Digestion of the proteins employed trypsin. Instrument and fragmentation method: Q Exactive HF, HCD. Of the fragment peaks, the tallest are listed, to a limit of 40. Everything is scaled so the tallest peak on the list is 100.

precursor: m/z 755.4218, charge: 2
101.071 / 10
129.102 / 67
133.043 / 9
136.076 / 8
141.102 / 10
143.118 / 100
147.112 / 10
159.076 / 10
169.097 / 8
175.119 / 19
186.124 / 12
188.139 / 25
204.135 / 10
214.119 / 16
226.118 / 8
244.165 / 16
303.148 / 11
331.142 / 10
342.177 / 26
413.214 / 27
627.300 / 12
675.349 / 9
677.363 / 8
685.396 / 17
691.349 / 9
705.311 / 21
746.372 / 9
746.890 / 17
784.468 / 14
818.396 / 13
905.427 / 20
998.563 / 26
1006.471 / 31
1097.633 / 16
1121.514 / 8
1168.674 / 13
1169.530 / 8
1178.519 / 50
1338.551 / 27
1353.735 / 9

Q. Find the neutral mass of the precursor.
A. Take the m/z, subtract 1.00728, multiply what remains by 2, and you get 1508.829 Da.

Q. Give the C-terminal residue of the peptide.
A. K (lysine).

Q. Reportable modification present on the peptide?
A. Yes, record carbamidomethylation on the N-terminus.

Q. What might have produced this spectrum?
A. (cam)-VGQAVDVVGQAGKPK (fairly high, 85%)

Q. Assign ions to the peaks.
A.
- 101.071: imm Q
- 129.102: a_1
- 147.112: y_1
- 186.124: a_2
- 214.119: b_2
- 244.165: y_2
- 342.177: b_3
- 413.214: b_4
- 685.396: y_7
- 784.468: y_8
- 998.563: y_10
- 1097.633: y_11
- 1168.674: y_12
- 1353.735: y_14

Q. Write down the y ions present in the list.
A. y1, y2, y7, y8, y10, y11, y12 and y14.

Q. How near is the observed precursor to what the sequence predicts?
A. Calc. m/z 755.4228, error -1.4 ppm.

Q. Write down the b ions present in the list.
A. b2, b3 and b4.

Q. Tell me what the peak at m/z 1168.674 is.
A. The ion observed at m/z 1168.674 is y_12. It represents the last 12 residues (AVDVVGQAGKPK), charge 1+.